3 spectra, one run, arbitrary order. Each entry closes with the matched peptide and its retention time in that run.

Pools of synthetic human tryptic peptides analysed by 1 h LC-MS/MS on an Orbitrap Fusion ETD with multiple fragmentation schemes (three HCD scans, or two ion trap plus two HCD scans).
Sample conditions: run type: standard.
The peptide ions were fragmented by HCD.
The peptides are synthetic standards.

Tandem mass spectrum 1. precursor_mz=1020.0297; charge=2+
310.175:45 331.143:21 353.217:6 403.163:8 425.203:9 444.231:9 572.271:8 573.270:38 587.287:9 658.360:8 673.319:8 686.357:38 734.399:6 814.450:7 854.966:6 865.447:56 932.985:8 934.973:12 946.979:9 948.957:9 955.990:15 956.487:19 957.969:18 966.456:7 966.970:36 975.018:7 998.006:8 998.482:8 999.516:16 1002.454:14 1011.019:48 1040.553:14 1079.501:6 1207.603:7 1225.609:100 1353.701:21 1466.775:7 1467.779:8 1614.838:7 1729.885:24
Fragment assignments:
310.175  y2
425.203  y3
572.271  y4
673.319  y5
999.516  y8
1225.609  y10
1353.701  y11
1466.775  y12
854.966  y14++
934.973  y15++
331.143  b3
444.231  b4
573.270  b5
686.357  b6
814.450  b7
1040.553  b9
1467.779  b13
734.399  b13++
1614.838  b14
1729.885  b15
865.447  b15++
946.979  b16++
1207.603  y10-H2O
658.360  a6
1011.019  precursor-H2O++
403.163  internal C[Carbamidomethyl]LE
Leading candidate: AVC[Carbamidomethyl]LELKPEPTKTFDYK, high, 99%
Eluted at 34.5 min

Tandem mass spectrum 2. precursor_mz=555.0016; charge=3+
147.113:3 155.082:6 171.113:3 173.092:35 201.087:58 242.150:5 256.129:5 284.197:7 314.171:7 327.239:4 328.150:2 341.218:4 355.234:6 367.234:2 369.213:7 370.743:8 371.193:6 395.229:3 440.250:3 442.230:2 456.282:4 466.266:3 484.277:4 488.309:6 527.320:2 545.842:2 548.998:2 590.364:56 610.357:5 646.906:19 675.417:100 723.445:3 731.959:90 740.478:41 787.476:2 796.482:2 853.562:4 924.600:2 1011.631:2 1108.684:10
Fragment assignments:
147.113  y1
740.478  y7
370.743  y7++
853.562  y8
924.600  y9
1011.631  y10
1108.684  y11
590.364  y12++
646.906  y13++
675.417  y14++
731.959  y15++
488.309  y15+++
796.482  y16++
201.087  b2
314.171  b3
371.193  b4
484.277  b5
723.445  y7-NH3
545.842  y11-H2O++
787.476  y16-H2O++
466.266  b5-H2O
173.092  a2
456.282  a5
548.998  precursor-H2O+++
171.113  internal LG
242.150  internal GLA
256.129  internal APS
284.197  internal LGL
355.234  internal LGLA
369.213  internal LAPS
Leading candidate: AELGLAPSALPAGRVIK, high, 99%
Eluted at 39.2 min

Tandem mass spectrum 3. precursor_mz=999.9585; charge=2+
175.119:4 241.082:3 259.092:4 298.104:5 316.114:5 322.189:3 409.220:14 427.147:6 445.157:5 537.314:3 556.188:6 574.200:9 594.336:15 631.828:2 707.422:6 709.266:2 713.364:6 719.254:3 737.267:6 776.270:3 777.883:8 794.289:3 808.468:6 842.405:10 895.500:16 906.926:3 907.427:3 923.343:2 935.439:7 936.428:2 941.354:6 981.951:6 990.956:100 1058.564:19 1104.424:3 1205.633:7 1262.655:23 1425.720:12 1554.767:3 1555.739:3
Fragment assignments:
175.119  y1
322.189  y2
409.220  y3
537.314  y4
594.336  y5
707.422  y6
808.468  y7
895.500  y8
1058.564  y9
1205.633  y10
1262.655  y11
631.828  y11++
1425.720  y12
713.364  y12++
1554.767  y13
777.883  y13++
842.405  y14++
906.926  y15++
935.439  y16++
316.114  b3
445.157  b4
574.200  b5
737.267  b6
794.289  b7
941.354  b8
1104.424  b9
298.104  b3-H2O
427.147  b4-H2O
556.188  b5-H2O
719.254  b6-H2O
776.270  b7-H2O
923.343  b8-H2O
709.266  a6
990.956  precursor-H2O++
241.082  internal EE-H2O
259.092  internal EE
907.427  y15++ isotope
Leading candidate: EGEEEYGFYSTLGKSFR, high, 99%
Eluted at 41.2 min